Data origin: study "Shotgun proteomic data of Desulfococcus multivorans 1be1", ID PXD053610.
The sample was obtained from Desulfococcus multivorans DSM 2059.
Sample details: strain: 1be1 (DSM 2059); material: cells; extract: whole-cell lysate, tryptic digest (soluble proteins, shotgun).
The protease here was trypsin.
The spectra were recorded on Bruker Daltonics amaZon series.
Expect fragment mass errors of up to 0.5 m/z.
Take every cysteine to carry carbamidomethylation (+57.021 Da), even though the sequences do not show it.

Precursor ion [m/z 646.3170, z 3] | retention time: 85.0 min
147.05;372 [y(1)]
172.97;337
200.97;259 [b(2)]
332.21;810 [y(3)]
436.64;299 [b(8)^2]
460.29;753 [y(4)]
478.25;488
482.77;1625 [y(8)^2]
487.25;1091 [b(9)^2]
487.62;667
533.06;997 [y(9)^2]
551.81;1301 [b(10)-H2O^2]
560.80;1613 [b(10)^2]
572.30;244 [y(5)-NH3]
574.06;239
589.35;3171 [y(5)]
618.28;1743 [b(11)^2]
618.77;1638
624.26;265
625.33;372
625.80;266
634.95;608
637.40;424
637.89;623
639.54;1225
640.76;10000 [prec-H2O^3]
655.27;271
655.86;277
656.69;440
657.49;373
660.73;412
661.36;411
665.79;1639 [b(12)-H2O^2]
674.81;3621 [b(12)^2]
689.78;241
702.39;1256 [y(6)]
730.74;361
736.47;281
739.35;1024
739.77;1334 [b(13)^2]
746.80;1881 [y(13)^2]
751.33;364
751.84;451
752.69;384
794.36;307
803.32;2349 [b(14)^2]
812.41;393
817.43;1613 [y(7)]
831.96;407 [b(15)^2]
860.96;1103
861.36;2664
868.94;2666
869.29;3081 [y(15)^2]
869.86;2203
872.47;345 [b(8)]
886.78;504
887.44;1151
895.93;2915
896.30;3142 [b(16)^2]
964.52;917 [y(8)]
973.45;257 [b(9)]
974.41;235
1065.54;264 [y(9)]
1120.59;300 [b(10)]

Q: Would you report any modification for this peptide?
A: No, nothing to report.

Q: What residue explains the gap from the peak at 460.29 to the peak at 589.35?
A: The gap is 129.06, which matches glutamate (E), residue mass 129.04.

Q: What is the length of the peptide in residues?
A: Number of residues: 17.

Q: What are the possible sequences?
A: SLDEGDRVTFDIEQGQK
How sure: 0.99

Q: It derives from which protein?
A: Cold-shock DNA-binding domain protein (dsmv_0955, S7VDW4), residues 40 to 56.

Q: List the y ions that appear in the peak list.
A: y1, y3, y4, y5, y6, y7, y8, y9, y13 and y15.